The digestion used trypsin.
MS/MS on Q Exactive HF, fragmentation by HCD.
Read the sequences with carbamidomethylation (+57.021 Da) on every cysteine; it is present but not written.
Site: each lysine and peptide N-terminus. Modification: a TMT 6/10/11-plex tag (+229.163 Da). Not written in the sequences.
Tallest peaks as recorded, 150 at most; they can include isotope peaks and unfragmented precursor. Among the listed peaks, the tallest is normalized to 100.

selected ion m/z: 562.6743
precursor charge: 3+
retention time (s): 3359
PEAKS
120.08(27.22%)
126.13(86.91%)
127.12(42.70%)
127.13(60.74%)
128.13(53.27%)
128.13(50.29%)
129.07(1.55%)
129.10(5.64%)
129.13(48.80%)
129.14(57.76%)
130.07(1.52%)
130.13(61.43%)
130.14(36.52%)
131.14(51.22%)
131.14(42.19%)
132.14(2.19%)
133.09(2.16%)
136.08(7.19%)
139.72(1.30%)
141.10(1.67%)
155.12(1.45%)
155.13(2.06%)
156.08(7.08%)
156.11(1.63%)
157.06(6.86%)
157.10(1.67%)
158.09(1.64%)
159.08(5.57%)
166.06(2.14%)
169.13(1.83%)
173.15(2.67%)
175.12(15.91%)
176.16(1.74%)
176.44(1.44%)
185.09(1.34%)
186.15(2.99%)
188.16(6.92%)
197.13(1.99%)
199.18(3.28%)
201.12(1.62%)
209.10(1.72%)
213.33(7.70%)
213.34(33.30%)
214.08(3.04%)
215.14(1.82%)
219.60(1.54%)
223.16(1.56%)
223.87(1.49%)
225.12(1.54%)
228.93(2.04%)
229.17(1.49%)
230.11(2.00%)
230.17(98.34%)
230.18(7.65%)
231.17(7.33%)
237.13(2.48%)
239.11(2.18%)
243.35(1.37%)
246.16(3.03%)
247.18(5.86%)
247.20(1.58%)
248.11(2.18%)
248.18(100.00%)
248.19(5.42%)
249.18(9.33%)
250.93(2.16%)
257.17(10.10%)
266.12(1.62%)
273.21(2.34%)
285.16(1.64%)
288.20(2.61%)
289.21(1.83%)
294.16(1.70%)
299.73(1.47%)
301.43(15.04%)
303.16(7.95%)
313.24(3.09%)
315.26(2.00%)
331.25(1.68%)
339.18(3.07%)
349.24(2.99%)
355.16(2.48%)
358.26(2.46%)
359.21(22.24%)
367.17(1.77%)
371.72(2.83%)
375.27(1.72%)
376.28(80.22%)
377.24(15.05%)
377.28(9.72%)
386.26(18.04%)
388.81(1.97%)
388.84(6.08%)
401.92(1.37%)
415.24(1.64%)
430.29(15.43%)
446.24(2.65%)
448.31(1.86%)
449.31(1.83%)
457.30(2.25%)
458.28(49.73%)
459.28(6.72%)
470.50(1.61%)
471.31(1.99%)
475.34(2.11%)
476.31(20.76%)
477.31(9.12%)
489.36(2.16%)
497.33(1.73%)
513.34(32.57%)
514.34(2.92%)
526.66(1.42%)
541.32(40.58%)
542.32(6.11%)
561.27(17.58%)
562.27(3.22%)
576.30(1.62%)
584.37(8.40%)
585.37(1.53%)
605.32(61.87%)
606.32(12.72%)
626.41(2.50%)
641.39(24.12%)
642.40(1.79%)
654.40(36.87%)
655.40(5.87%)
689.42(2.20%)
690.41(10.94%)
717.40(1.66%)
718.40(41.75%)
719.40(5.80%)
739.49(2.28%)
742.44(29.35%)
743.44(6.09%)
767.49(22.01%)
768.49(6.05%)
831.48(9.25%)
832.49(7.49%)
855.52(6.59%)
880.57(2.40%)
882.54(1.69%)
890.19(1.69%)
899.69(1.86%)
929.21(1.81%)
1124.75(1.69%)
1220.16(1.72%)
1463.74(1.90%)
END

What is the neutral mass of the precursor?
Result 1685.001 Da; calc: (m/z − 1.00728) × 3.

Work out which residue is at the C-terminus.
That is lysine (K).

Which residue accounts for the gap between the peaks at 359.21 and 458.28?
The gap comes to 99.07. The residue that fits is valine (V), residue mass 99.07.

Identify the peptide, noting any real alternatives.
EVM(+15.99)ILITGAHK
Posterior probability: 99%

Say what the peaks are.
126.13 is tag reporter, 127.12 is tag reporter, 127.13 is tag reporter, 128.13 is tag reporter, 128.13 is tag reporter, 129.13 is tag reporter, 129.14 is tag reporter, 130.13 is tag reporter, 130.14 is tag reporter, 131.14 is tag reporter, 131.14 is tag reporter, 132.14 is tag reporter isotope, 230.11 is TGA internal, 230.17 is whole tag, 231.17 is whole tag isotope, 257.17 is y2++, 266.12 is GAH internal, 358.26 is y1-H2O, 359.21 is b1, 367.17 is TGAH internal, 371.72 is y5++, 376.28 is y1, 377.28 is y1 isotope, 430.29 is a2, 458.28 is b2, 459.28 is b2 isotope, 513.34 is y2, 514.34 is y2 isotope, 541.32 is b3-CH4SO, 542.32 is b3-CH4SO isotope, 584.37 is y3, 585.37 is y3 isotope, 605.32 is b3, 606.32 is b3 isotope, 641.39 is y4, 642.40 is y4 isotope, 654.40 is b4-CH4SO, 655.40 is b4-CH4SO isotope, 690.41 is a4, 718.40 is b4, 719.40 is b4 isotope, 742.44 is y5, 743.44 is y5 isotope, 767.49 is b5-CH4SO, 768.49 is b5-CH4SO isotope, 831.48 is b5, 832.49 is b5 isotope, 855.52 is y6, 880.57 is b6-CH4SO

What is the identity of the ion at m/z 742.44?
m/z 742.44 represents y5, namely the last 5 residues (TGAHK), charge 1+.

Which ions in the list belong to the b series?
b1, b2, b3, b4 and b5.

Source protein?
Glucosamine-6-phosphate deaminase 1 (Gnpda1, O88958), residues 198 to 208; the same sequence is also encoded elsewhere (other genes: 1).